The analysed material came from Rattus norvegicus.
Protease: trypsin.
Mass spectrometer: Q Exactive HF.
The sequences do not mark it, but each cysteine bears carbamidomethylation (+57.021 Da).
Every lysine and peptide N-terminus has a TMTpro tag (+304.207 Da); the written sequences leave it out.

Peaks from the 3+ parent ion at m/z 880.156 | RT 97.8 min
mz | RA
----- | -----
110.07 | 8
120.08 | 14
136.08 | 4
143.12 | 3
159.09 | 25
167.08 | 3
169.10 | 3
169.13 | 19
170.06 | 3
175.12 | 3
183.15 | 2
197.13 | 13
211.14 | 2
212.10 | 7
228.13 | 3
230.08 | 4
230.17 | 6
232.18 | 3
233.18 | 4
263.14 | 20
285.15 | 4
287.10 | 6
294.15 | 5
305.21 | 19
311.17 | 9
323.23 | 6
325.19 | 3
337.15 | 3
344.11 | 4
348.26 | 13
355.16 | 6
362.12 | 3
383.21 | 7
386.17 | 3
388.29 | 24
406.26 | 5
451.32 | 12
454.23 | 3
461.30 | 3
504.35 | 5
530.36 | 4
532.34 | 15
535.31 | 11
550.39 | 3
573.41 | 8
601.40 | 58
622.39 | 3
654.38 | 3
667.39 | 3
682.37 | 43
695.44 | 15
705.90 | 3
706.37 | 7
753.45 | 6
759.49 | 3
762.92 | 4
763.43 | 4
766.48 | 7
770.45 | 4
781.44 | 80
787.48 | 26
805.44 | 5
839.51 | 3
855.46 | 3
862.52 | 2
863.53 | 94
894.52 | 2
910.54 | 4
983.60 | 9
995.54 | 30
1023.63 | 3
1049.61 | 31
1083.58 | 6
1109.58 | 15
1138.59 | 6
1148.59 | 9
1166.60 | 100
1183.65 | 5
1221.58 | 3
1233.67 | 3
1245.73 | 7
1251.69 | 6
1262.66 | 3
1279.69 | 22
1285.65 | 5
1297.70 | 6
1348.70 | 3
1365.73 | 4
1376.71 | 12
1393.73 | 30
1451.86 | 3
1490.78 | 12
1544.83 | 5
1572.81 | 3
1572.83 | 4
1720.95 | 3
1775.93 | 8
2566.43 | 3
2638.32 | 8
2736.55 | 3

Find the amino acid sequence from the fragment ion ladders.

The precursor sits at m/z 880.156 with charge 3+, so the neutral mass is 2637.446 Da.

Start at 19.018 (water plus a proton) and follow the y series from the C-terminus:
y2 263.14: +244.12 = a gap that fits F + P, or L/I + M (order open)
y3 695.44: +432.30 = K(+304.21)
y4 766.48: +71.04 = A
y5 863.53: +97.05 = P
y6 1049.61: +186.08 = W
y8 1245.73: +196.12 = a gap that fits P + V (order open)
Taking the last y ion from MH+ leaves 1392.72 = a gap (residues unknown)

With a proton (1.007) as the starting point, the b ladder from the N-terminus reads:
b1 406.26: +405.25 = T with the terminal +304.21
b2 535.31: +129.05 = E
b3 682.37: +147.06 = F
b4 781.44: +99.07 = V
b6 995.54: +214.10 = a gap that fits D + V (order open)
b7 1109.58: +114.04 = N
b8 1166.60: +57.02 = G
b9 1279.69: +113.09 = L/I
b10 1393.73: +114.04 = N
b11 1490.78: +97.05 = P
b13 1775.93: +285.15 = a gap that fits E + R, or V + W (order open)

From b 1490.78, y 1049.61 and the neutral mass: 99.07 = V

So far the sequence reads TEFV[214.10]NGLNPVWPAK[244.12], with masses in place of the unread parts. I and L are not distinguished.

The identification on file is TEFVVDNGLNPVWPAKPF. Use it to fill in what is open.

Gap 214.10 -> VD (214.095)
Gap 244.12 -> PF (244.121)
Its calculated mass is 2637.445 Da, and the precursor gives 2637.446.

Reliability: very strong
Peaks accounted for: [(1166.60, "b8"), (863.53, "y5"), (781.44, "b4"), (601.40, "internal PAK"), (682.37, "b3"), (1049.61, "y6"), (1393.73, "b10"), (995.54, "b6"), (787.48, "internal WPAK"), (159.09, "imm. W"), (1279.69, "b9"), (263.14, "y2"), (169.13, "internal PV-CO"), (305.21, "cleaved tag"), (695.44, "y3"), (1109.58, "b7"), (120.08, "imm. F"), (197.13, "internal PV"), (1376.71, "b10-NH3"), (1490.78, "b11"), (535.31, "b2"), (983.60, "internal PVWPAK"), (1148.59, "b8-H2O"), (311.17, "internal NPV"), (1775.93, "b13"), (212.10, "internal NP"), (1245.73, "y8"), (766.48, "y4"), (383.21, "internal PVW"), (753.45, "a4"), (287.10, "internal DNG"), (1251.69, "a9"), (504.35, "internal AK"), (406.26, "b1"), (763.43, "b4-H2O"), (1572.83, "b12-NH3"), (1365.73, "a10"), (230.08, "internal DN"), (285.15, "internal NGL"), (530.36, "internal KP"), (1262.66, "b9-NH3"), (654.38, "a3"), (169.10, "internal PA"), (386.17, "internal VDNG"), (228.13, "internal LN"), (325.19, "internal LNP")]